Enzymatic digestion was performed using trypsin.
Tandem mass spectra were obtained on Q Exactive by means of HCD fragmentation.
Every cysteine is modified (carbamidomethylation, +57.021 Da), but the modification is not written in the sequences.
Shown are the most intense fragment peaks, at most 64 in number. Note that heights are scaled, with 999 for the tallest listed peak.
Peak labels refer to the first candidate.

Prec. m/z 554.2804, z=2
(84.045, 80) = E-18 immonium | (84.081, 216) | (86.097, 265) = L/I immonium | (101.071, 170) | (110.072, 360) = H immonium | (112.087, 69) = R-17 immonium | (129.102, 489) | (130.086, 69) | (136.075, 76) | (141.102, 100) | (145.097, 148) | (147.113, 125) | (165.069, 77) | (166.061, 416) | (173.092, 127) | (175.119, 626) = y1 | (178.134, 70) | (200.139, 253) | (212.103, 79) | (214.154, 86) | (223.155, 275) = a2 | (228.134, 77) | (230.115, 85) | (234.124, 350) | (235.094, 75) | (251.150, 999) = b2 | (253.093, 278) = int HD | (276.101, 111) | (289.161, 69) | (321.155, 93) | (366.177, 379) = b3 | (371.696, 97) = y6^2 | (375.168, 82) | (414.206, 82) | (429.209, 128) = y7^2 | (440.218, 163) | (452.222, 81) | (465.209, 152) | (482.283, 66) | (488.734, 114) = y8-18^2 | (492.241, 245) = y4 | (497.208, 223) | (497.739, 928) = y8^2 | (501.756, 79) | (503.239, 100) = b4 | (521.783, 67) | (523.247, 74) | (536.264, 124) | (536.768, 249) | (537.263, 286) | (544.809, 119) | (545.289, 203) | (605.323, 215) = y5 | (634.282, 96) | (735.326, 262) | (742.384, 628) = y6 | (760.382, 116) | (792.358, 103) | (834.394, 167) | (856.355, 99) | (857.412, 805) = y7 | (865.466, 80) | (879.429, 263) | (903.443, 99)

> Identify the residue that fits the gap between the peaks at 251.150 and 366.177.
Delta = 115.027; match: aspartate (D) (residue mass 115.027).

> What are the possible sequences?
LHDHLSTER
Est. probability: 0.99
Other contenders: none in contention
Probable co-eluting peptide: M[Oxidation]QVTTEDGGR, charge 2, m/z 555.25; its peaks: b2 276.101, y3 289.161, b3 375.168, y6 634.282, y7 735.326, y8 834.394